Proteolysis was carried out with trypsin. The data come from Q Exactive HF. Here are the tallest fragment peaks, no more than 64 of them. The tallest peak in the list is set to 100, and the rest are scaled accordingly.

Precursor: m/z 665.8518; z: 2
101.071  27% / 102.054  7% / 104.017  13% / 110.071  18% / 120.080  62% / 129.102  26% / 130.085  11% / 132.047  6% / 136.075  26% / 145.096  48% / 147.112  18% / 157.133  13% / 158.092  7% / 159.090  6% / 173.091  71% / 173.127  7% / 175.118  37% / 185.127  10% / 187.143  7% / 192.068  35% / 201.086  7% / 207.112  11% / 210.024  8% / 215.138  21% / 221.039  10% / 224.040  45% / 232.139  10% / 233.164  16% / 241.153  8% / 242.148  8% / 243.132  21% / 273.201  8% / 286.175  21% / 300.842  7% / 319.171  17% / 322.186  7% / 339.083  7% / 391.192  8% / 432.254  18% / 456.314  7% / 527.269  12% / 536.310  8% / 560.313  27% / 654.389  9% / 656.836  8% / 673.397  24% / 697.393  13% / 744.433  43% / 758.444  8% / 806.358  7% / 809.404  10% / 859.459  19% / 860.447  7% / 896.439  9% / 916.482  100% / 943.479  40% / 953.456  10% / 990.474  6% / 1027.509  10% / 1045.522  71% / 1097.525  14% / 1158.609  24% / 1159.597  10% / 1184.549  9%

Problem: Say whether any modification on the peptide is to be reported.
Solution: No.

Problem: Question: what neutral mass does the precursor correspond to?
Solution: The expression (m/z − 1.00728) × 2 evaluates to 1329.689 Da.

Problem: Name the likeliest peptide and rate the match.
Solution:
1) TALEGDALQLSGR (0.99)

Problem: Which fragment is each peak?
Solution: 175.118 [y1], 232.139 [y2], 319.171 [y3], 432.254 [y4], 560.313 [y5], 673.397 [y6], 744.433 [y7], 859.459 [y8], 916.482 [y9], 1045.522 [y10], 1158.609 [y11], 173.091 [b2], 286.175 [b3], 158.092 [y1-NH3], 1027.509 [y10-H2O], 145.096 [a2], 157.133 [int. AL-CO], 185.127 [int. AL], 215.138 [int. LE-CO], 242.148 [int. LQ], 243.132 [int. LE], 101.071 [imm. Q], 102.054 [imm. E]

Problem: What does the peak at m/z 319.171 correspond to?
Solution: m/z 319.171 is labelled y3, which refers to the last 3 residues (SGR), charge 1+.

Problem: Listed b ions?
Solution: b2 and b3.

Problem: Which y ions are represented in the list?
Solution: y1, y2, y3, y4, y5, y6, y7, y8, y9, y10 and y11.

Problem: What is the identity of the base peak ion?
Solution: m/z 916.482 is y9: the last 9 residues (GDALQLSGR), charge 1+.